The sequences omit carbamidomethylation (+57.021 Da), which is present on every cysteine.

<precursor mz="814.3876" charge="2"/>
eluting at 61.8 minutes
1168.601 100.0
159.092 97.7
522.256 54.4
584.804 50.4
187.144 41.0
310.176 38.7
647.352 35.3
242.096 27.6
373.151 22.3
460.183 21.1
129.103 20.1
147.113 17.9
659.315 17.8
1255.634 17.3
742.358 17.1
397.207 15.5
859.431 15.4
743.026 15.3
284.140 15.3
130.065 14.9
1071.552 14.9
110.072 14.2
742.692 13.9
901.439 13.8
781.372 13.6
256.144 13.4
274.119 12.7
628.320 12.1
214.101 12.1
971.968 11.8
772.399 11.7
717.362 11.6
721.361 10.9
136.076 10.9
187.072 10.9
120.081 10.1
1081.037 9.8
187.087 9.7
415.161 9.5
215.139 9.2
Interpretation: ADWSPGLELHPDYK
Reliability: 99%
Chemical formula: C75H106N18O23
Calculated mass: 1626.7678 Da
Precursor mass error: -4.4 ppm
Explained intensity: 70%
Protein match: Deoxynucleoside triphosphate triphosphohydrolase SAMHD1 (SAMHD1, Q9Y3Z3)
Location: 30-43
Protein's organism: Homo sapiens
Observed mass: 1626.761 Da
Residues the ladder does not order: A1-D2, G6-L7, P11-D12
Interpreted peaks: {"1168.601": "y10", "159.092": "Imm-W", "522.256": "y4", "584.804": "y10^2", "310.176": "y2", "647.352": "int(PGLELH)", "373.151": "b3", "460.183": "b4", "129.103": "y1-H2O", "147.113": "y1", "659.315": "y5", "1255.634": "y11", "397.207": "int(PGLE)", "1071.552": "y9", "110.072": "Imm-H", "901.439": "y7", "274.119": "int(WS)", "628.320": "y11^2", "772.399": "y6", "721.361": "y12^2", "136.076": "Imm-Y", "187.072": "b2"}

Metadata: Organism(s): Homo sapiens. Sample details: material: bladder tissue; method: LC-MS/MS, Q Exactive HF. The fragmentation method was HCD.